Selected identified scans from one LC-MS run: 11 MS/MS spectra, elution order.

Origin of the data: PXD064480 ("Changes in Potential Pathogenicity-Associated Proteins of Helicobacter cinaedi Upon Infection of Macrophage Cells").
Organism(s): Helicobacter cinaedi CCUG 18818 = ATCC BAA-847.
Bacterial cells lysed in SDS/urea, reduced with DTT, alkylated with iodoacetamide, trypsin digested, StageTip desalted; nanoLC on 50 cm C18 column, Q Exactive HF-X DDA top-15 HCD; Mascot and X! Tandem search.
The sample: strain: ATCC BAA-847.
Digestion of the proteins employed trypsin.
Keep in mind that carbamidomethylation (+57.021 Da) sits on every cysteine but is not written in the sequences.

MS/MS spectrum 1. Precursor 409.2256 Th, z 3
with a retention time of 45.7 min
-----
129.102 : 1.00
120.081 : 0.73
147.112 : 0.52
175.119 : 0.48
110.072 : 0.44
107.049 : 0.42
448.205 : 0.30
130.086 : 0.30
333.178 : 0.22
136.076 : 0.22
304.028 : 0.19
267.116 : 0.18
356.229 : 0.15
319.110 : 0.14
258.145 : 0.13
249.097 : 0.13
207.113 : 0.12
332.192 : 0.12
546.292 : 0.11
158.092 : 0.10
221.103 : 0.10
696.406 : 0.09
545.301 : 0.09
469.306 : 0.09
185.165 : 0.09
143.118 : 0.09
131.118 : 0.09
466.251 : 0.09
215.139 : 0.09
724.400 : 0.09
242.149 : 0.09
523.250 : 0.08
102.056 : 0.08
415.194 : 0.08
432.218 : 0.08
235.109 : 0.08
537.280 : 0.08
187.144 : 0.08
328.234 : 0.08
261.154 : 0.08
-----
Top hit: KGGIIFSTM(ox)QK
Confidence: high
Alternatives: none
Share of listed intensity explained: 41%
Bonds covered: 4 of 10
Taxon: Helicobacter cinaedi
Precursor neutral mass: 1224.655 Da
Residues the ladder does not order: K1-I4, F6-S7, T8-Q10
Marked peaks: 120.081 (immonium F) | 129.102 (y1-18) | 130.086 (y1-17) | 147.112 (y1) | 258.145 (y2-17) | 328.234 (a4) | 356.229 (b4) | 469.306 (b5) | 523.250 (y4) | 546.292 (y5-64)

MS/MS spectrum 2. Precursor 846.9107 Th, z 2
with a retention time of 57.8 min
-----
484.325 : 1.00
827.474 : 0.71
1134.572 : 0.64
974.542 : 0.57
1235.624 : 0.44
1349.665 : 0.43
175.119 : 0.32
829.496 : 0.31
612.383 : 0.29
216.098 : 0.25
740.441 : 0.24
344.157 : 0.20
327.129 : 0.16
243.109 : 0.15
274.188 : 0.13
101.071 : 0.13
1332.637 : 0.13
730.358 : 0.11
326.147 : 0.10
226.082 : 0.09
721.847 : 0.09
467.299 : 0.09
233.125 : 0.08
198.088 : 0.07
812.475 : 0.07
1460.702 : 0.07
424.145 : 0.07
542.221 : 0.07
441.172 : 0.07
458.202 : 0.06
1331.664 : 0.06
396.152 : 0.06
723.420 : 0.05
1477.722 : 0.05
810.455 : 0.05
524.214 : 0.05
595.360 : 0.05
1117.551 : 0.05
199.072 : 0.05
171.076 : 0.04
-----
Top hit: TNQNTCFSQQPIVR
Confidence: very high
Alternatives: none
Share of listed intensity explained: 89%
Bonds covered: 11 of 13
Taxon: Helicobacter cinaedi
Precursor neutral mass: 1691.807 Da
Residues the ladder does not order: T1-N2, P11-I12
Marked peaks: 101.071 (immonium Q) | 175.119 (y1) | 198.088 (b2-18) | 199.072 (b2-17) | 216.098 (b2) | 243.109 (internal NQ) | 274.188 (y2) | 326.147 (b3-18) | 327.129 (b3-17) | 344.157 (b3) | 441.172 (b4-17) | 458.202 (b4) | 467.299 (y4-17) | 484.325 (y4) | 542.221 (b5-17) | 595.360 (y5-17) | 612.383 (y5) | 723.420 (y6-17) | 730.358 (y12-18^2) | 740.441 (y6) | 810.455 (y7-17) | 827.474 (y7) | 974.542 (y8) | 1117.551 (y9-17) | 1134.572 (y9) | 1235.624 (y10) | 1331.664 (y11-18) | 1332.637 (y11-17) | 1349.665 (y11) | 1460.702 (y12-17) | 1477.722 (y12)

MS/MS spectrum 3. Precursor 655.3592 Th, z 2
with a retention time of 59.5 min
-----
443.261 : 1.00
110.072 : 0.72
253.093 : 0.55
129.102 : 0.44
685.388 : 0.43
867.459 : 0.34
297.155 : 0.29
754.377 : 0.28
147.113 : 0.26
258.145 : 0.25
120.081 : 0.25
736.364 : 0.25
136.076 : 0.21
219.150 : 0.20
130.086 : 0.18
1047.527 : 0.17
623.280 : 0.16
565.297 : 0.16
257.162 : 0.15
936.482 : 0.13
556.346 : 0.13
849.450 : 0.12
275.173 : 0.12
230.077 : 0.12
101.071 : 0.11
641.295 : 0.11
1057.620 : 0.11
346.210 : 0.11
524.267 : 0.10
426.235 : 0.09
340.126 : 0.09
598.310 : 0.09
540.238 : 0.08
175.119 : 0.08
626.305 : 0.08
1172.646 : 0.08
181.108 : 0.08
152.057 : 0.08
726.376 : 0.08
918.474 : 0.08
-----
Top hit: HDSSLTLLPAQK
Confidence: very high
Alternatives: none
Share of listed intensity explained: 73%
Bonds covered: 10 of 11
Taxon: Helicobacter cinaedi
Precursor neutral mass: 1308.704 Da
Residues the ladder does not order: S4-L5
Marked peaks: 101.071 (immonium Q) | 110.072 (immonium H) | 129.102 (y1-18) | 130.086 (y1-17) | 147.113 (y1) | 253.093 (b2) | 257.162 (y2-18) | 258.145 (y2-17) | 275.173 (y2) | 297.155 (internal PAQ) | 340.126 (b3) | 346.210 (y3) | 426.235 (y4-17) | 443.261 (y4) | 540.238 (b5) | 556.346 (y5) | 623.280 (b6-18) | 641.295 (b6) | 726.376 (a7) | 736.364 (b7-18) | 754.377 (b7) | 849.450 (b8-18) | 867.459 (b8) | 1057.620 (y10) | 1172.646 (y11)

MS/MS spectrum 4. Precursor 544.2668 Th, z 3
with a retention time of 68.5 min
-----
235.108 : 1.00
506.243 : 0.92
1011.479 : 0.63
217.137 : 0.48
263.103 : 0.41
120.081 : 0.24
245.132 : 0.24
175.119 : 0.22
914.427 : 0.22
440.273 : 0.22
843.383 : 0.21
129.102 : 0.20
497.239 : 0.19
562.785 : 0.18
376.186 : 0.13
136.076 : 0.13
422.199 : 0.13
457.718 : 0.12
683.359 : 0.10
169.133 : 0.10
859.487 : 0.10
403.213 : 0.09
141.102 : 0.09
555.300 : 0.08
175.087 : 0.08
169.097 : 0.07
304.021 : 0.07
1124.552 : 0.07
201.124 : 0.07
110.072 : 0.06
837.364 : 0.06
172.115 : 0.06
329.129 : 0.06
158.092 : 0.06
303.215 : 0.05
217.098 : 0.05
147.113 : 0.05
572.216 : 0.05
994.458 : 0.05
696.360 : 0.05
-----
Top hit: DFIMLPACQDHKR
Confidence: very high
Alternatives: none
Share of listed intensity explained: 84%
Bonds covered: 11 of 12
Taxon: Helicobacter cinaedi
Precursor neutral mass: 1629.779 Da
Residues the ladder does not order: D1-F2
Marked peaks: 110.072 (immonium H) | 120.081 (immonium F) | 141.102 (internal PA-28) | 158.092 (y1-17) | 169.097 (internal PA) | 175.119 (y1) | 217.137 (internal IM-28) | 235.108 (a2) | 245.132 (internal IM) | 263.103 (b2) | 303.215 (y2) | 329.129 (internal PAC) | 376.186 (b3) | 422.199 (y6^2) | 440.273 (y3) | 457.718 (y7^2) | 497.239 (y8-18^2) | 506.243 (y8^2) | 555.300 (y4) | 562.785 (y9^2) | 572.216 (internal PACQD) | 683.359 (y5) | 843.383 (y6) | 914.427 (y7) | 994.458 (y8-17) | 1011.479 (y8)

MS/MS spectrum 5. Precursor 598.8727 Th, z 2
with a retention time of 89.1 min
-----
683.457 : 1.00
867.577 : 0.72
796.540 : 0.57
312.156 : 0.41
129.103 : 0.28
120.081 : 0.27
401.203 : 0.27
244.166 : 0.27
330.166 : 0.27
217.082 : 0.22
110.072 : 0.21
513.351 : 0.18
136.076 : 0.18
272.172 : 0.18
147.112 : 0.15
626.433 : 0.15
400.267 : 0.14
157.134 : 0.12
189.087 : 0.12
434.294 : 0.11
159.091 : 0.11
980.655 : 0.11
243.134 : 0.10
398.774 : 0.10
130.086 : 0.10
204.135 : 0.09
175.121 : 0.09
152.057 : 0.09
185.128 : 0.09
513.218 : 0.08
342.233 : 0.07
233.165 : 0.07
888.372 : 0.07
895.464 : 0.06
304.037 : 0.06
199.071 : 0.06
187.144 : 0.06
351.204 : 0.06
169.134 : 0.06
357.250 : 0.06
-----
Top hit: DTIALGLLKPR
Confidence: very high
Alternatives: none
Share of listed intensity explained: 67%
Bonds covered: 9 of 10
Taxon: Helicobacter cinaedi
Precursor neutral mass: 1195.731 Da
Residues the ladder does not order: D1-T2
Marked peaks: 157.134 (internal IA-28) | 175.121 (y1) | 185.128 (internal IA) | 189.087 (a2) | 199.071 (b2-18) | 217.082 (b2) | 272.172 (y2) | 312.156 (b3-18) | 330.166 (b3) | 342.233 (y6^2) | 398.774 (y7^2) | 400.267 (y3) | 401.203 (b4) | 434.294 (y8^2) | 513.351 (y4) | 626.433 (y5) | 683.457 (y6) | 796.540 (y7) | 867.577 (y8) | 980.655 (y9)

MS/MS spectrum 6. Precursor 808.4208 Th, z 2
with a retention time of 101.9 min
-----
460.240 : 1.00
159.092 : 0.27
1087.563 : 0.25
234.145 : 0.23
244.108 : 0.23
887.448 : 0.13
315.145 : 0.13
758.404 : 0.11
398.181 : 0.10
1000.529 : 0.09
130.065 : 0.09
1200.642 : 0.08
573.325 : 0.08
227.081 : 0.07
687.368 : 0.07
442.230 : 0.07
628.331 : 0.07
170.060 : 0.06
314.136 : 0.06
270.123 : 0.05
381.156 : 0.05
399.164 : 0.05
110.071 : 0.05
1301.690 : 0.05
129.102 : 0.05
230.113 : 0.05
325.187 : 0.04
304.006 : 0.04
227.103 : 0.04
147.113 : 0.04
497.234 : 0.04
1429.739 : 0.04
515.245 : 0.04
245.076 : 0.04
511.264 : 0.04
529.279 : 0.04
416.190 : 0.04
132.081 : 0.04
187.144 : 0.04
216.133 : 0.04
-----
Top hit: WGATLSLEANIPESK
Confidence: very high
Alternatives: none
Share of listed intensity explained: 81%
Bonds covered: 12 of 14
Precursor neutral mass: 1614.827 Da
Residues the ladder does not order: W1-G2, P12-E13
Marked peaks: 129.102 (y1-18) | 147.113 (y1) | 159.092 (immonium W) | 216.133 (y2-18) | 227.103 (internal PE) | 230.113 (internal GAT) | 234.145 (y2) | 244.108 (b2) | 314.136 (internal PES) | 315.145 (b3) | 325.187 (internal NIP) | 398.181 (b4-18) | 416.190 (b4) | 442.230 (y4-18) | 460.240 (y4) | 511.264 (b5-18) | 529.279 (b5) | 573.325 (y5) | 687.368 (y6) | 758.404 (y7) | 887.448 (y8) | 1000.529 (y9) | 1087.563 (y10) | 1200.642 (y11) | 1301.690 (y12)

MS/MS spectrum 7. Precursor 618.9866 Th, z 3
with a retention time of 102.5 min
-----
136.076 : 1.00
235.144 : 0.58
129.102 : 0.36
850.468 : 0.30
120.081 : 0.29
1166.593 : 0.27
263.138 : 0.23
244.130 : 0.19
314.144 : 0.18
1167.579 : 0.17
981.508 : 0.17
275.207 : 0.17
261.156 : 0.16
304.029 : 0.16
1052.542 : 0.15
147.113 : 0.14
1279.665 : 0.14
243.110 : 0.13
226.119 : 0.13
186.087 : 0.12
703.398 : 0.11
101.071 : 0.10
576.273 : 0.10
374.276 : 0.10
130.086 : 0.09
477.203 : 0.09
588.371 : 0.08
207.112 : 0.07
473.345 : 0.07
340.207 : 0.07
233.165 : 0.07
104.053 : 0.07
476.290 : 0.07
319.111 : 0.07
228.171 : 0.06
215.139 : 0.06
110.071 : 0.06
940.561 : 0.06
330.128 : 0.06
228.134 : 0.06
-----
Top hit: VYANQLNAMFDDVVKK
Confidence: very high
Alternatives: none
Share of listed intensity explained: 78%
Bonds covered: 12 of 15
Taxon: Helicobacter cinaedi
Precursor neutral mass: 1853.938 Da
Residues the ladder does not order: V1-Y2, A3-Q5
Marked peaks: 101.071 (immonium Q) | 104.053 (immonium M) | 120.081 (immonium F) | 129.102 (y1-18) | 130.086 (y1-17) | 136.076 (immonium Y) | 147.113 (y1) | 186.087 (internal AN) | 228.134 (internal LN) | 228.171 (internal VK) | 235.144 (a2) | 243.110 (internal NQ) | 263.138 (b2) | 275.207 (y2) | 314.144 (internal ANQ) | 330.128 (internal DDV) | 374.276 (y3) | 473.345 (y4) | 576.273 (b5) | 588.371 (y5) | 703.398 (y6) | 850.468 (y7) | 981.508 (y8) | 1052.542 (y9) | 1166.593 (y10) | 1279.665 (y11)

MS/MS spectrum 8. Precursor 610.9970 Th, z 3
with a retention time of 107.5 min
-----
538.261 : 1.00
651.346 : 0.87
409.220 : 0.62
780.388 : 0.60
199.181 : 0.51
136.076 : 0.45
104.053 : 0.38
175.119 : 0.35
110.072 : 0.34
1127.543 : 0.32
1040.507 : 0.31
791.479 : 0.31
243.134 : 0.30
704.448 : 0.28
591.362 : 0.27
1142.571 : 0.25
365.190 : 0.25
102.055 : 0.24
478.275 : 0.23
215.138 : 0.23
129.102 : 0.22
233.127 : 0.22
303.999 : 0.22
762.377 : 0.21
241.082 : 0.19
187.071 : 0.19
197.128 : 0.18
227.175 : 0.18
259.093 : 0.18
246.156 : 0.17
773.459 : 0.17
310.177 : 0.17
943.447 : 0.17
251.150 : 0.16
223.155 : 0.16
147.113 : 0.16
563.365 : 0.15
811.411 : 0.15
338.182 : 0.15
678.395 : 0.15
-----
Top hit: LLNLHISPYEIEYAR
Confidence: very high
Alternatives: none
Share of listed intensity explained: 75%
Bonds covered: 11 of 14
Taxon: Helicobacter cinaedi
Precursor neutral mass: 1829.969 Da
Residues the ladder does not order: N3-H5
Marked peaks: 102.055 (immonium E) | 110.072 (immonium H) | 136.076 (immonium Y) | 175.119 (y1) | 199.181 (a2) | 215.138 (internal EI-28) | 223.155 (internal LH-28) | 227.175 (b2) | 243.134 (internal EI) | 246.156 (y2) | 251.150 (internal LH) | 338.182 (internal HIS) | 409.220 (y3) | 478.275 (internal LNLH) | 538.261 (y4) | 563.365 (a5) | 591.362 (b5) | 651.346 (y5) | 704.448 (b6) | 762.377 (y6-18) | 773.459 (b7-18) | 780.388 (y6) | 791.479 (b7) | 943.447 (y7) | 1040.507 (y8) | 1127.543 (y9)

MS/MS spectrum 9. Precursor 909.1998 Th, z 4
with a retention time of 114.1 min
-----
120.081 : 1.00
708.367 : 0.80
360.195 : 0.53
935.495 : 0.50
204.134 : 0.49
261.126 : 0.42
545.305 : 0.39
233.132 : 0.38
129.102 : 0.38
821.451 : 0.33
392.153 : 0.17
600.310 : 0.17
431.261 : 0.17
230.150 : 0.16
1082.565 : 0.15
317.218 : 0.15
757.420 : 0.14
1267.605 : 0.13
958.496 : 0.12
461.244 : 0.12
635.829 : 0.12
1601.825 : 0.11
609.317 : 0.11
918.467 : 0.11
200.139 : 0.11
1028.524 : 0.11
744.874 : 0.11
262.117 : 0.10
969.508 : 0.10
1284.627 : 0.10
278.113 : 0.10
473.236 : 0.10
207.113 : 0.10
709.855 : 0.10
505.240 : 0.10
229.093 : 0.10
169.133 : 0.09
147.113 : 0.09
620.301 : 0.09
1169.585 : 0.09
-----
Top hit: M(ox)LVTKPAPDFTAEAIKADGTFEDSFNLYNNIGK
Confidence: very high
Alternatives: none
Share of listed intensity explained: 92%
Bonds covered: 20 of 32
Taxon: Helicobacter cinaedi
Precursor neutral mass: 3632.770 Da
Residues the ladder does not order: M1-L2, K5-A7, P8-D9, F10-T11, A12-A14, K16-D18, G19-E22
Marked peaks: 120.081 (immonium F) | 129.102 (y1-18) | 147.113 (y1) | 200.139 (internal KA) | 204.134 (y2) | 229.093 (internal NN) | 230.150 (internal TK) | 233.132 (a2) | 261.126 (b2) | 262.117 (internal FN) | 278.113 (internal YN) | 317.218 (y3) | 360.195 (b3) | 431.261 (y4) | 461.244 (b4) | 505.240 (internal NLYN) | 545.305 (y5) | 600.310 (b11-18^2) | 609.317 (b11^2) | 635.829 (b12-18^2) | 708.367 (y6) | 744.874 (b14^2) | 757.420 (b7) | 821.451 (y7) | 918.467 (y8-17) | 935.495 (y8) | 958.496 (b18^2) | 969.508 (b9) | 1028.524 (b20-18^2) | 1082.565 (y9) | 1169.585 (y10) | 1267.605 (y11-17) | 1284.627 (y11) | 1601.825 (b15)

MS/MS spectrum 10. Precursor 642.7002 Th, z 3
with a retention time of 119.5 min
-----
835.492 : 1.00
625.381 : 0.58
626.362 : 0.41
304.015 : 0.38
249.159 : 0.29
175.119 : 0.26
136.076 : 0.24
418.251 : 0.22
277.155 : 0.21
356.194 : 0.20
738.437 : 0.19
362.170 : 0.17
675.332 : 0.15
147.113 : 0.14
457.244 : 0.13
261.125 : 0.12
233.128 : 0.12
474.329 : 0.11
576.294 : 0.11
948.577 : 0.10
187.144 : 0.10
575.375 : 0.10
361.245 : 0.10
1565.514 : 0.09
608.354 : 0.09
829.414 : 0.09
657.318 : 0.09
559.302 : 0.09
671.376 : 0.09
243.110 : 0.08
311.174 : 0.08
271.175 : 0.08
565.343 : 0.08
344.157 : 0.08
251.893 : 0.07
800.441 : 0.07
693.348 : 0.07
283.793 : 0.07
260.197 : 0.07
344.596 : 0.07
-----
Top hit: IYVESTLATLPYTLTLK
Confidence: very high
Alternatives: none
Share of listed intensity explained: 50%
Bonds covered: 10 of 16
Taxon: Helicobacter cinaedi
Precursor neutral mass: 1925.079 Da
Residues the ladder does not order: I1-Y2, V3-T6, L7-T9
Marked peaks: 136.076 (immonium Y) | 147.113 (y1) | 233.128 (internal PY-28) | 249.159 (a2) | 260.197 (y2) | 261.125 (internal PY) | 277.155 (b2) | 361.245 (y3) | 362.170 (internal PYT) | 418.251 (y7^2) | 474.329 (y4) | 575.375 (y5) | 675.332 (b6-18) | 693.348 (b6) | 738.437 (y6) | 835.492 (y7) | 948.577 (y8)

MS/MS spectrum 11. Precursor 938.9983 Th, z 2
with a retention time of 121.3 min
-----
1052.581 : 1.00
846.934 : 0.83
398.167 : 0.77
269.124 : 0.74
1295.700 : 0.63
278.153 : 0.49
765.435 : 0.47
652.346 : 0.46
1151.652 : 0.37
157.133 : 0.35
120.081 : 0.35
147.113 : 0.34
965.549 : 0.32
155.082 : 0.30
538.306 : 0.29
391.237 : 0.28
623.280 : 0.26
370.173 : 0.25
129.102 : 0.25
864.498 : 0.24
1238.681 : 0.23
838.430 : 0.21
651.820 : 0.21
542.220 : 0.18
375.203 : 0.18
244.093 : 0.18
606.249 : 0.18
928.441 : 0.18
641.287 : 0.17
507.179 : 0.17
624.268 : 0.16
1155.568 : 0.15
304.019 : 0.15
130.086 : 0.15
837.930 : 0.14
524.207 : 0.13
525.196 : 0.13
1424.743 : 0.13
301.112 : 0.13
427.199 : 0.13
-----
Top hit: AIPGNEGSVSTVLNFLMK
Confidence: very high
Alternatives: none
Share of listed intensity explained: 82%
Bonds covered: 14 of 17
Taxon: Helicobacter cinaedi
Precursor neutral mass: 1875.982 Da
Residues the ladder does not order: A1-I2, P3-N5
Marked peaks: 120.081 (immonium F) | 129.102 (y1-18) | 130.086 (y1-17) | 147.113 (y1) | 155.082 (internal PG) | 157.133 (a2) | 244.093 (internal NE) | 269.124 (internal PGN) | 278.153 (y2) | 301.112 (internal GNE) | 375.203 (internal LNF) | 391.237 (y3) | 398.167 (internal PGNE) | 538.306 (y4) | 542.220 (internal PGNEGS) | 652.346 (y5) | 765.435 (y6) | 837.930 (y16-18^2) | 838.430 (y16-18^2 isotope) | 846.934 (y16^2) | 864.498 (y7) | 965.549 (y8) | 1052.581 (y9) | 1151.652 (y10) | 1238.681 (y11) | 1295.700 (y12) | 1424.743 (y13)